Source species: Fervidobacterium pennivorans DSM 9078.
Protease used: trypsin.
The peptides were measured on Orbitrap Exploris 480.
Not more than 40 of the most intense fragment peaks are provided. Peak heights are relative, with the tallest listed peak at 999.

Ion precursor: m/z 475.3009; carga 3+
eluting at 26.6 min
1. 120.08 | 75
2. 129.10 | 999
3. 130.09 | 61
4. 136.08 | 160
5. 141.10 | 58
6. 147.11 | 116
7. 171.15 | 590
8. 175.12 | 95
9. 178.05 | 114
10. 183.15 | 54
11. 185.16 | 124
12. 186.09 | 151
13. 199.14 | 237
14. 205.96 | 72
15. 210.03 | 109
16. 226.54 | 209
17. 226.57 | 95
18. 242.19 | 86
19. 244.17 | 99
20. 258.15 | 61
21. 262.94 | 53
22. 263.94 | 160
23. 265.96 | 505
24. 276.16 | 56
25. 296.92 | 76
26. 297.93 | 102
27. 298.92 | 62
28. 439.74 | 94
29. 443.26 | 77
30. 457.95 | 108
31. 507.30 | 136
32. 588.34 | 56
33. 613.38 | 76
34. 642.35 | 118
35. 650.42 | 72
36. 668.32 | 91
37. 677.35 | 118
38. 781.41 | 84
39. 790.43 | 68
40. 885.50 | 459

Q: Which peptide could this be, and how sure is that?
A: VVVIKPSISEKPK (very high, 99%)

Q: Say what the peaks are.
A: {"y1": 147.11, "y2": 244.17, "y5": 588.34, "y8": 885.50, "y8^2": 443.26, "y9^2": 507.30, "y11^2": 613.38, "b2": 199.14, "y1-H2O": 129.10, "y1-NH3": 130.09, "a2": 171.15, "internal PSISEK": 642.35}

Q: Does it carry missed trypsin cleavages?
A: There are none.

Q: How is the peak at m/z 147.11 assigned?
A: m/z 147.11, ion y1, the last residue (K), charge 1+.

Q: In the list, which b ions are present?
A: b2.